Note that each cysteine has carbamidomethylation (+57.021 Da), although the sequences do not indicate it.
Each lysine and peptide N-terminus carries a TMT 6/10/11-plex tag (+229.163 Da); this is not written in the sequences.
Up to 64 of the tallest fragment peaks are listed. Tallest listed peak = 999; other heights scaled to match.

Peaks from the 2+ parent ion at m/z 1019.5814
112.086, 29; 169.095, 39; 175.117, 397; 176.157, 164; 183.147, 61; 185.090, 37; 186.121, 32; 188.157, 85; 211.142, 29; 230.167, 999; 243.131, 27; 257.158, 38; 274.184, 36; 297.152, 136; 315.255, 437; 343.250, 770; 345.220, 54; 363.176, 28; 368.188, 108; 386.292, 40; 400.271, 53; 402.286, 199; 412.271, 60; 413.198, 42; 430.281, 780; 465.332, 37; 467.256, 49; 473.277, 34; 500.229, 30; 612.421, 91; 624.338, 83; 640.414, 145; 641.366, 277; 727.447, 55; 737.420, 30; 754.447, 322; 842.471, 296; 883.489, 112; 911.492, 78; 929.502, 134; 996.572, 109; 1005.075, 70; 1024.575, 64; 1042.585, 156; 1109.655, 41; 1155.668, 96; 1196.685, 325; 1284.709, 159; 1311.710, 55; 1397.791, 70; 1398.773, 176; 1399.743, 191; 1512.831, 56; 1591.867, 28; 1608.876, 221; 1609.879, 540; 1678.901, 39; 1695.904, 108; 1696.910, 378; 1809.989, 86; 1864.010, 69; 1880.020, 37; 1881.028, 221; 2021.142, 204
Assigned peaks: 175.117 (y1), 274.184 (y2), 345.220 (y3), 473.277 (y4), 641.366 (y6), 754.447 (y7), 883.489 (y8), 996.572 (y9), 1109.655 (y10), 1196.685 (y11), 1311.710 (y12), 1608.876 (y15), 1695.904 (y16), 343.250 (b1), 430.281 (b2), 640.414 (b4), 727.447 (b5), 842.471 (b6), 929.502 (b7), 1042.585 (b8), 1155.668 (b9), 1284.709 (b10), 1397.791 (b11), 257.158 (y2-NH3), 624.338 (y6-NH3), 737.420 (y7-NH3), 412.271 (b2-H2O), 911.492 (b7-H2O), 1024.575 (b8-H2O), 315.255 (a1), 402.286 (a2), 612.421 (a4), 169.095 (PA internal), 183.147 (PI-CO internal), 185.090 (SP internal), 211.142 (PI internal), 243.131 (LE internal), 297.152 (PAQ internal), 368.188 (PAQA internal), 413.198 (PISD internal), 467.256 (PAQAV internal), 500.229 (PISDS internal), 112.086 (R-NH3 immonium), 230.167 (whole tag)
Possible sequences:
#1 LSPISDSLLELPAQAVR: high, 99%
Formula: C88[13C]4H157N22[15N]O28 | Matched intensity: 75% | Bonds covered: 14 of 16 | Protein's organism: Nematostella vectensis | Neutral mass: 2037.148 Da

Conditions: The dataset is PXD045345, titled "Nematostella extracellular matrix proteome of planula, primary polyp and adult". Sample species: Nematostella vectensis. The sample was digested using trypsin. The measurements were made on Q Exactive.